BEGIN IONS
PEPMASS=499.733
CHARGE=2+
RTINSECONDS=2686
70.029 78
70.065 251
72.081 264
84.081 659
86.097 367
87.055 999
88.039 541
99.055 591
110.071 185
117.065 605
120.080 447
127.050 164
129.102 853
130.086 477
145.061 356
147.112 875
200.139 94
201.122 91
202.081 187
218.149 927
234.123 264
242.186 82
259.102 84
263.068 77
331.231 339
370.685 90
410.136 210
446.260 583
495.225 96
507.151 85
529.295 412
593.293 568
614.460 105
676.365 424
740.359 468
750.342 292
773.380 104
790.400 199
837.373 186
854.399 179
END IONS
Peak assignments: y1 +K at 147.112 | y2 +A at 218.149 | y3 +I at 331.231 | y4 +D at 446.260 | y5 +M[Oxidation] at 593.293 | y6 +F at 740.359 | y6^2 at 370.685 | y7 +N at 854.399 | b2 +GS at 145.061 | b3 +N at 259.102 | y1-18 at 129.102 | y1-17 at 130.086 | y2-18 at 200.139 | y2-17 at 201.122 | y5-64 at 529.295 | y6-64 at 676.365 | y7-17 at 837.373 | b2-18 at 127.050 | a2 at 117.065 | SN internal at 202.081 | M[Oxidation]D internal at 263.068 | FM[Oxidation]D internal at 410.136 | immonium K-17 at 84.081 | immonium L/I at 86.097 | immonium N at 87.055 | immonium D at 88.039 | immonium F at 120.080
Putative IDs:
1) GSNFM[Oxidation]DIAK - 0.99
Mods: oxidation on M5
Molecular formula: C42H67N11O15S
Monoisotopic mass: 997.4539 Da
Share of listed intensity explained: 81%
Bond coverage: 7 of 8
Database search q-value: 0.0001
Precursor neutral mass: 997.451 Da
Order not fixed by the main ion series: G1-S2

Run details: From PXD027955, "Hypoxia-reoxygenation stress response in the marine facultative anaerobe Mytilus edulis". Taxonomy: Mytilus edulis. The peptides result from digestion with trypsin. Instrument: Q Exactive.